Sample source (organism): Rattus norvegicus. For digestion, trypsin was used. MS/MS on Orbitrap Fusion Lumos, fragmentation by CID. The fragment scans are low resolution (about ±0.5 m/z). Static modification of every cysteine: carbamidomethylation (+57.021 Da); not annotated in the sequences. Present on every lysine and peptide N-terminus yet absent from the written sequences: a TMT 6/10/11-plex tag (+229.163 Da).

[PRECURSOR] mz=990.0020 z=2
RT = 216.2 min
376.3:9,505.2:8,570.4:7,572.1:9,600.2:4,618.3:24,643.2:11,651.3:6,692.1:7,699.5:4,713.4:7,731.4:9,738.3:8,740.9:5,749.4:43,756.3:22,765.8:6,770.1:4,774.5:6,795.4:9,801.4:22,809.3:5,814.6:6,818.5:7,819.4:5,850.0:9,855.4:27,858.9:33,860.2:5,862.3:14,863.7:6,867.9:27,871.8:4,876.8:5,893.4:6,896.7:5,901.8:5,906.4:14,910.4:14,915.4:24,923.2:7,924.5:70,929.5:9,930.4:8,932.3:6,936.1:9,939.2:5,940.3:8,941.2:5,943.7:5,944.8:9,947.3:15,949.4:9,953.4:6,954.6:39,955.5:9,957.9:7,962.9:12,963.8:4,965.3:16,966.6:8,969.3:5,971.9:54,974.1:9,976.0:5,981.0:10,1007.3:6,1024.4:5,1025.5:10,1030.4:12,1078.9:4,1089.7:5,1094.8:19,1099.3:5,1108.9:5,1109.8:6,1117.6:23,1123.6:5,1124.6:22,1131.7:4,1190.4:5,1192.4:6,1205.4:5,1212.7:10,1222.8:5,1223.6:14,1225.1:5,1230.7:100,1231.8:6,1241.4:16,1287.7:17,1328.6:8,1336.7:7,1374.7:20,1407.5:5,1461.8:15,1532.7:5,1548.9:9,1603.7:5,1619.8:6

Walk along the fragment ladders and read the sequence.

The uncharged mass of the precursor at m/z 990.0020 (2+) is 1977.989 Da.

b-ion series, N-terminus onward, starting at 1.007 (a proton):
b 570.4: +569.4 = unidentified residues
b 699.5: +129.1 = E
b 814.6: +115.1 = D
b 929.5: +114.9 = D
b 1030.4: +100.9 = T
b 1117.6: +87.2 = S
b 1230.7: +113.1 = L/I
b 1287.7: +57.0 = G
b 1374.7: +87.0 = S
b 1461.8: +87.1 = S
b 1548.9: +87.1 = S
b 1619.8: +70.9 = A
What remains between the final b ion and the whole peptide (MH+, less water)? 341.2 = unidentified residues

Sequence with mass gaps: {569.4}EDDTSLGSSSA{341.2}. Each L may be isoleucine.

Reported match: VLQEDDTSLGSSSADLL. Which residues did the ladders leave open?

Gap 569.4 -> (tmt)-VLQ (569.374)
Gap 341.2 -> DLL (341.195)
The whole peptide comes to 1977.995 Da, against 1977.989 measured.

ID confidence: near certain
Annotation: b9 (1230.7), y8 (749.4), b8 (1117.6), b11 (1374.7), b10 (1287.7), b12 (1461.8), b7 (1030.4), b9-H2O (1212.7), prec-H2O(2+) (981.0), b13 (1548.9), y8-H2O (731.4), y10 (949.4), b6 (929.5), b3 (570.4), b5 (814.6), b9 M+1 (1231.8), b14 (1619.8), b4 (699.5)